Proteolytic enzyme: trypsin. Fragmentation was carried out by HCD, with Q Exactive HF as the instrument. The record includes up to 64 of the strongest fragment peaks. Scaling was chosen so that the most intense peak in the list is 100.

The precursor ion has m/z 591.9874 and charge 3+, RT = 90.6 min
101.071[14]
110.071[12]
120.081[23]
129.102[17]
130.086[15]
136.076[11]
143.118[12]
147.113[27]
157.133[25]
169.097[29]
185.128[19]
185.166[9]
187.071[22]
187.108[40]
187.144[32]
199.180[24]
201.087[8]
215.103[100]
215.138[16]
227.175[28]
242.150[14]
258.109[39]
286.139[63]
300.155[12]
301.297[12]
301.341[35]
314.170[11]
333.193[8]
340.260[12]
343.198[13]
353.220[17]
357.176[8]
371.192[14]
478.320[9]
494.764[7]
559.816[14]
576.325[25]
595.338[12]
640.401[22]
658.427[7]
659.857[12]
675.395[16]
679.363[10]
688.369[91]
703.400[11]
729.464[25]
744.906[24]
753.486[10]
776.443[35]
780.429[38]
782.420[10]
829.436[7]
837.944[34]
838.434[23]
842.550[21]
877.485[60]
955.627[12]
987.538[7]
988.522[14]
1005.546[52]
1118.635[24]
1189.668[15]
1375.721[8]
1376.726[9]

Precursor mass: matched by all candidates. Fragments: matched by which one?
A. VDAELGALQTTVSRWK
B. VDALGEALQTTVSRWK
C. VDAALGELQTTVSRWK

Choice B, VDALGEALQTTVSRWK.

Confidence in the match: firm, 99%
What each peak is:
101.071	Imm-Q
129.102	y1-H2O
130.086	y1-NH3
147.113	y1
157.133	internal AL-CO
185.128	internal AL
187.071	internal DA
187.108	a2
201.087	internal EA
215.103	b2
242.150	internal LQ
258.109	internal GEA
286.139	b3
300.155	internal DAL
314.170	internal EAL
333.193	y2
343.198	internal LQT
357.176	internal DALG
371.192	internal ALGE
494.764	y8-NH3^2+
559.816	y9^2+
576.325	y4
595.338	y10^2+
659.857	y11^2+
675.395	y5
679.363	y12-H2O^2+
688.369	y12^2+
744.906	y13^2+
776.443	y6
780.429	y14^2+
829.436	y15-NH3^2+
837.944	y15^2+
877.485	y7
987.538	y8-H2O
988.522	y8-NH3
1005.546	y8
1118.635	y9
1189.668	y10
1375.721	y12
1376.726	y12 iso1